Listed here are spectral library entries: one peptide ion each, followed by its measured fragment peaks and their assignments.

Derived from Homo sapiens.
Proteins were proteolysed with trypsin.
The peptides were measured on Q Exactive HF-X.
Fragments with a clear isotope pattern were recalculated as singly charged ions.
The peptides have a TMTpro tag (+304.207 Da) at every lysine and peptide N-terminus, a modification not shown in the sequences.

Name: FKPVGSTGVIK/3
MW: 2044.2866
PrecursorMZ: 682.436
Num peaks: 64
110.072 53
112.087 6
120.081 16 Imm-F
136.076 8
169.134 7
173.149 7
175.119 40
179.170 6
230.170 61
232.177 14
233.180 21
274.187 33
305.214 61 tag ion
322.242 10
323.225 44
388.287 31
424.288 13 a1
428.799 12
451.320 78 y1
452.282 35 b1
469.310 11
526.858 10
540.857 15 b4^2
562.298 6
564.405 40 y2
569.366 7 b5^2
601.332 8
612.885 14 b6^2
632.358 7
647.404 6
648.409 8
649.409 9
649.689 11
663.409 7 b7^2
663.475 9 y3
720.494 23 y4
723.449 22
727.459 31
730.468 12
821.540 10 y5
844.532 7
856.588 6 a2
871.048 7
884.585 67 b2
908.576 6 y6
965.595 24 y7
1064.667 7 y8
1104.583 28
1107.585 14
1161.717 53 y9
1265.718 53
1382.829 46 b8
1481.897 31 b9
1594.988 15 b10
1723.024 25
1725.023 15
1727.011 9
1731.042 10
1733.051 16
1735.059 16
1737.058 40
1884.158 74
1889.171 100
2044.298 67
ID confidence: 99%

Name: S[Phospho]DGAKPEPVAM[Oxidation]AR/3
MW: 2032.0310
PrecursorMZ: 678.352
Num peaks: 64
110.072 21
112.087 7 Imm-R-NH3
158.093 6 y1-NH3
173.150 5
175.119 38 y1
230.171 27
233.181 6
246.156 7 y2
248.194 7
255.145 7
272.172 42
300.449 9
305.214 21 tag ion
322.241 6
323.225 20
329.194 10 y3-CH4SO
374.236 9
388.288 13
400.232 7 y4-CH4SO
451.321 6
489.264 19 b2-H3PO4
507.274 6
534.322 6
555.289 6
574.305 8 b5^2
587.242 6 b2
596.352 30 y6-CH4SO
629.340 14
638.364 17 b7-H3PO4^2
646.344 5
660.350 10 y6
687.350 5 b7^2
736.423 7 b9-H3PO4^2
783.933 6
822.448 46 y8-CH4SO
886.447 13 y8
936.411 6
1049.624 19 b5-H3PO4
1221.670 9
1226.686 14
1254.751 9 y9-CH4SO
1382.810 31 y11-CH4SO
1443.849 10
1446.808 10 y11
1497.840 7 y12-CH4SO
1548.784 29
1556.812 5
1560.826 11
1562.828 8
1623.882 10
1709.928 63
1715.943 100
1727.937 23
1732.953 18
1774.922 12
1778.939 22
1791.942 5
1797.955 9
1871.066 73
1889.076 46
1935.062 33
1953.075 15
1969.040 10
2451.200 5
ID confidence: 98%

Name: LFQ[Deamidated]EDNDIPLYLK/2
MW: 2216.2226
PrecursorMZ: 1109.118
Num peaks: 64
110.072 21
120.081 8 Imm-F
136.076 5 Imm-Y
138.055 18
168.066 5
173.150 3
175.119 6
183.149 6 int IP-CO
186.076 4
201.123 3
204.086 6
211.144 8 int IP
227.102 6
230.170 31
232.177 6
233.180 8
235.075 3
241.082 4
248.194 5
274.092 3
277.118 3 int FQ[Deamidated]
284.161 5
300.453 4
305.214 29 tag ion
323.225 6
348.256 5
374.208 11 int PLY
376.251 12
388.288 9
390.303 18 a1
405.177 4
418.298 43 b1
451.320 73 y1
539.860 4
547.341 4
548.373 6
564.405 32 y2
565.367 18 b2
598.389 4
606.818 3
665.338 6
694.410 13 b3
727.468 26 y3
778.896 3
823.453 12 b4
832.507 3
836.411 8
840.554 3 y4
841.551 3 y4 M+1
892.459 9
937.604 81 y5
938.482 19 b5
1050.687 11 y6
1052.518 7 b6
1120.567 21
1167.549 100 b7
1229.633 7
1252.631 3 a8
1253.645 4
1257.627 23
1280.634 31 b8
1347.665 3
1378.687 4
1491.765 5
ID confidence: 99%